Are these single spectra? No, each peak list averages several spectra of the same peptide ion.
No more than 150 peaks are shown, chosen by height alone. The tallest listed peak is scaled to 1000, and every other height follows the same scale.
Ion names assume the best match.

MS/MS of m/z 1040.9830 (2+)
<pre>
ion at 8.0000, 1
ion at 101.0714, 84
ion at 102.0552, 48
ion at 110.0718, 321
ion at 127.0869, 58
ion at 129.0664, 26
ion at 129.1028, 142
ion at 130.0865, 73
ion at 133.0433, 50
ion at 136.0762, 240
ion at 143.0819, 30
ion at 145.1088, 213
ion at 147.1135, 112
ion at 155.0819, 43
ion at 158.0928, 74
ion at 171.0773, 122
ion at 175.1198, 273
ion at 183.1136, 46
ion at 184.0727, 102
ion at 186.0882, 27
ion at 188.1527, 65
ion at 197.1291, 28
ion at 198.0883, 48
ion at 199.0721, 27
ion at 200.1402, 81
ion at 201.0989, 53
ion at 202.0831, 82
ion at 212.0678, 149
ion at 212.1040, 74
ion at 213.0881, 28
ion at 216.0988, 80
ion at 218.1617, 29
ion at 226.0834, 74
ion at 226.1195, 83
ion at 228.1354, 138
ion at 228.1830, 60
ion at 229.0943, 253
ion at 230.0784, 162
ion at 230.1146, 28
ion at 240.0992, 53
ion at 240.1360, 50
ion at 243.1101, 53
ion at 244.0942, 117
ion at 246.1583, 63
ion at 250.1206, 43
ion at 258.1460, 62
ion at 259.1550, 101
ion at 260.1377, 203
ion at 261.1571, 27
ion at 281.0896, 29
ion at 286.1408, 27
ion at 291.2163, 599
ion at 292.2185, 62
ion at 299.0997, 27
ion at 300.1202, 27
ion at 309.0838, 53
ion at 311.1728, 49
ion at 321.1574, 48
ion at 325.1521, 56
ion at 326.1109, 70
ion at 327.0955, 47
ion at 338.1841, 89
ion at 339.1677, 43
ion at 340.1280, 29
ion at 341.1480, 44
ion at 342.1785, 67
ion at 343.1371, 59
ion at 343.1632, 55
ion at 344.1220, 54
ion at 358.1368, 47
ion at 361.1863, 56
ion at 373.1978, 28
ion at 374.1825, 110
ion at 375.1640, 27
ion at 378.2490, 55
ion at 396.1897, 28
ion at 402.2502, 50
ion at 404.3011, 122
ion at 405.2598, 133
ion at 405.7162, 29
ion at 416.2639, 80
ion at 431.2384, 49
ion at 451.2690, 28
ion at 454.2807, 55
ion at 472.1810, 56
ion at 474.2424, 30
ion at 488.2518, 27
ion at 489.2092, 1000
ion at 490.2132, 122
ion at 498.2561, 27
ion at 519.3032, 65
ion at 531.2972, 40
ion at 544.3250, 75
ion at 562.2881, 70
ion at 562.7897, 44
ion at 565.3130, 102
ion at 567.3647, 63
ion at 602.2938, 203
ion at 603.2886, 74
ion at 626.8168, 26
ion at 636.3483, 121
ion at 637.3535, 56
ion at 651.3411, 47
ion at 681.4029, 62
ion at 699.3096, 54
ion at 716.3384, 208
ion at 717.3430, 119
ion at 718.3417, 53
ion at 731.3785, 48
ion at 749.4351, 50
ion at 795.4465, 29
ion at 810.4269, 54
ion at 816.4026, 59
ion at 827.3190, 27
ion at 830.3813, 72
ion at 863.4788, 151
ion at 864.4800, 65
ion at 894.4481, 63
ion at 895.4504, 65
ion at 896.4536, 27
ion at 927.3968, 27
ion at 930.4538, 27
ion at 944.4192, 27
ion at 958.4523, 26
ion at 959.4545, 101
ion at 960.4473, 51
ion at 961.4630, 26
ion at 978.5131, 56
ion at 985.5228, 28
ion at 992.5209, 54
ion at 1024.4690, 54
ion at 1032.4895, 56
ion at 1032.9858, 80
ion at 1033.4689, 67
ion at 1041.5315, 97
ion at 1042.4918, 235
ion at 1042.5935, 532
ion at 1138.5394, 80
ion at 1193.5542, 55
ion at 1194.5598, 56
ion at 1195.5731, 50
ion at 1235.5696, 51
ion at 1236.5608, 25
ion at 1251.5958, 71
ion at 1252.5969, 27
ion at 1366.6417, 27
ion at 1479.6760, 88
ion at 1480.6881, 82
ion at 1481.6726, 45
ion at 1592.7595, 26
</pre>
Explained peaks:
175.1198  y1
338.1841  y2
451.2690  y3
565.3130  y4
636.3483  y5
749.4351  y6
863.4788  y7
1251.5958  y10
1479.6760  y12
1592.7595  y13
260.1377  b1
374.1825  b2
489.2092  b3
602.2938  b4
716.3384  b5
830.3813  b6
944.4192  b7
158.0928  y1-NH3
321.1574  y2-NH3
472.1810  b3-NH3
699.3096  b5-NH3
927.3968  b7-NH3
342.1785  internal-INN
343.1371  internal-NNN
343.1632  internal-NDI
133.0433  immonium C(cam)
136.0762  immonium Y
145.1088  cleaved tag
490.2132  b3 isotope
603.2886  b4 isotope
637.3535  y5 isotope
717.3430  b5 isotope
718.3417  b5 2nd isotope
864.4800  y7 isotope
1252.5969  y10 isotope
1480.6881  y12 isotope
1481.6726  y12 2nd isotope
Interpretation: (itraq4)-DNDINNNC(cam)NNIANIYR (very strong)
Monoisotopic mass: 2079.9514 Da
Bonds covered: 14 of 15
Protein: Putative histone-lysine N-methyltransferase 1 (SET1, C6KTD2)
Taxon: Plasmodium falciparum

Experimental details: The sample is from Plasmodium falciparum. Fragmentation | HCD.